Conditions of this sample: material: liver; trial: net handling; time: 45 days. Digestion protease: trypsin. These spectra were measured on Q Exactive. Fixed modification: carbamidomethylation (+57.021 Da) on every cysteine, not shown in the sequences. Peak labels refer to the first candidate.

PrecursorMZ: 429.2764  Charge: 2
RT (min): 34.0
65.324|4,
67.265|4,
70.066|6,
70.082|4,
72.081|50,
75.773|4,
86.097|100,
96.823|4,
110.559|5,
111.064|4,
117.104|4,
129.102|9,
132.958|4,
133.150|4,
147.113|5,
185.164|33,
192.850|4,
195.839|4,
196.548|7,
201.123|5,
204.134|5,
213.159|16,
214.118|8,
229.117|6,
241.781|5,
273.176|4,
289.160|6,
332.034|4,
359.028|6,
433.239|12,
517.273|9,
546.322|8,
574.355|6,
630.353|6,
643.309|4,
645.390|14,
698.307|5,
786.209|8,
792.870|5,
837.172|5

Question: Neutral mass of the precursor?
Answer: 856.538 Da. Working: subtract the proton mass 1.00728 from the m/z, then multiply by 2.

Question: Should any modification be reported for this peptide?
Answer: No reportable modification.

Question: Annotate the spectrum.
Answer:
72.081 → imm V
86.097 → imm L/I
129.102 → y1-H2O
147.113 → y1
185.164 → a2
204.134 → y2
213.159 → b2
433.239 → y4
546.322 → y5
645.390 → y6

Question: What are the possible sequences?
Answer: IVVLTQGK (confidence 99%)

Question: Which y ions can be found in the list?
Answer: y1, y2, y4, y5 and y6.

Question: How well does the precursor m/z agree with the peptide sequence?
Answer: m/z (calc) = 429.2764; error = +0.1 ppm.